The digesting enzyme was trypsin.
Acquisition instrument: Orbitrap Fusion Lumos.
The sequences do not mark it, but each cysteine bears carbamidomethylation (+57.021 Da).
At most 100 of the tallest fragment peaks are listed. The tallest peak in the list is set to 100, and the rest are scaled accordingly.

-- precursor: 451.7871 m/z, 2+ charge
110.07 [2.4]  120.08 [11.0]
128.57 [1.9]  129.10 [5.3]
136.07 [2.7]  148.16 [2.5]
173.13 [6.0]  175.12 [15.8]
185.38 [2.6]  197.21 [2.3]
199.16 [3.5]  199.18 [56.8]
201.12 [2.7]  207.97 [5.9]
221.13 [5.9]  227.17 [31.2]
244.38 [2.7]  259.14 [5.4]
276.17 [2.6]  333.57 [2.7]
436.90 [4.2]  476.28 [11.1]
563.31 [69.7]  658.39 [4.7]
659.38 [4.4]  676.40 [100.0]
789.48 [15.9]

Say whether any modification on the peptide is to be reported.
No, none to report.

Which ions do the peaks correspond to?
676.40,y6
563.31,y5
199.18,a2
227.17,b2
789.48,y7
175.12,y1
476.28,y4
173.13,internal IS-CO
259.14,y2-NH3
658.39,y6-H2O
659.38,y6-NH3
201.12,internal IS
276.17,y2

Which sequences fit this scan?
1) LLISSLTR (99%)

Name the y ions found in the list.
y1, y2, y4, y5, y6 and y7.

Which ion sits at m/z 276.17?
m/z 276.17 is identified as y2, representing the last 2 residues (TR), charge 1+.

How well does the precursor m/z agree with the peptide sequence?
Using the theoretical m/z of 451.7871, one obtains an error of 0.0 ppm.